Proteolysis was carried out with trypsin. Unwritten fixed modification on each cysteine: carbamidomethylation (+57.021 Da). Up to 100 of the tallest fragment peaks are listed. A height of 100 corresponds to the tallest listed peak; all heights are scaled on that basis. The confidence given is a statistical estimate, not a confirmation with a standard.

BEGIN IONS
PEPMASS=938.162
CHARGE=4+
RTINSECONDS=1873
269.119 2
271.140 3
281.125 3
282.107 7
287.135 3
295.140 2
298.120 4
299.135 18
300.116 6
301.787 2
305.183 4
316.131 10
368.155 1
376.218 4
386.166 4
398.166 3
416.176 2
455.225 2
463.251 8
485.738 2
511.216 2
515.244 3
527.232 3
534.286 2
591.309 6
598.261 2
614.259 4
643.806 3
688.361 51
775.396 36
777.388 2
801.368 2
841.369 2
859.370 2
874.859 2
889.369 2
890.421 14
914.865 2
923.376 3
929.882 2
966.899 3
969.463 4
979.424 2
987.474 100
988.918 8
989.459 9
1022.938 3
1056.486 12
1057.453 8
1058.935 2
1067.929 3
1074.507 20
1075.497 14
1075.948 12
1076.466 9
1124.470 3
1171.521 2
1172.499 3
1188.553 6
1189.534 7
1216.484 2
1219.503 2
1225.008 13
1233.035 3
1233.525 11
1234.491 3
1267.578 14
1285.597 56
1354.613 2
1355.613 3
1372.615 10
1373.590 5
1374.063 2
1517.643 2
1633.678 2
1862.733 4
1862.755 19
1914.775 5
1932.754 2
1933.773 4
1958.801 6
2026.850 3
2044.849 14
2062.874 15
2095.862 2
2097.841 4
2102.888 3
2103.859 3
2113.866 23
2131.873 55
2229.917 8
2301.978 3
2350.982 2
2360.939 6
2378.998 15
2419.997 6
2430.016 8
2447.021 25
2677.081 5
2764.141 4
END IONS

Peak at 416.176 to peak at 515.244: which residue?
Taking the difference yields 99.068, in agreement with valine (V), residue mass 99.068.

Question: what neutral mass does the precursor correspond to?
With 1.00728 as the proton mass, (m/z − 1.00728) × 4 = 3748.619 Da.

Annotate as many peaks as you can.
271.140 -> internal NGV; 281.125 -> internal SPN-H2O; 287.135 -> b3; 298.120 -> internal SPM-H2O; 299.135 -> internal SPN; 305.183 -> y3; 316.131 -> internal SPM; 376.218 -> y4; 386.166 -> internal SPNS; 398.166 -> b4-H2O; 416.176 -> b4; 455.225 -> internal PGASAA; 463.251 -> y5; 511.216 -> internal PNSPD; 515.244 -> b5; 527.232 -> internal PMSPN; 534.286 -> y6; 591.309 -> y7; 614.259 -> internal PMSPNS; 688.361 -> y8; 775.396 -> y9; 841.369 -> b8-NH3; 890.421 -> y10; 923.376 -> b17-NH3²⁺; 969.463 -> y11-H2O; 979.424 -> b18-H2O²⁺; 987.474 -> y11; 1022.938 -> b19-H2O²⁺; 1056.486 -> y12-H2O; 1074.507 -> y12; 1171.521 -> y13-NH3; 1188.553 -> y13; 1233.035 -> b23²⁺; 1234.491 -> y25-NH3²⁺; 1267.578 -> y14-H2O; 1285.597 -> y14; 1354.613 -> y15-H2O; 1355.613 -> y15-NH3; 1372.615 -> y15; 1373.590 -> b26-NH3²⁺; 1862.755 -> b17; 1958.801 -> b18-NH3; 2044.849 -> b19-H2O; 2062.874 -> b19; 2131.873 -> b20-H2O; 2229.917 -> b21-NH3; 2360.939 -> b22-NH3; 2447.021 -> b23-H2O

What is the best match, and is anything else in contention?
1. AQSEVTQNGVNHHDDDDLSSPMSPNSPDSPGASAASK	firm, 99%

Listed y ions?
y3, y4, y5, y6, y7, y8, y9, y10, y11, y12, y13, y14 and y15.

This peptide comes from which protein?
Uncharacterized protein (SMACR_03978, A0A8S9A0S3), residues 20 to 56.

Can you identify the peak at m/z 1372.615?
m/z 1372.615 = y15; the last 15 residues (SPNSPDSPGASAASK), charge 1+.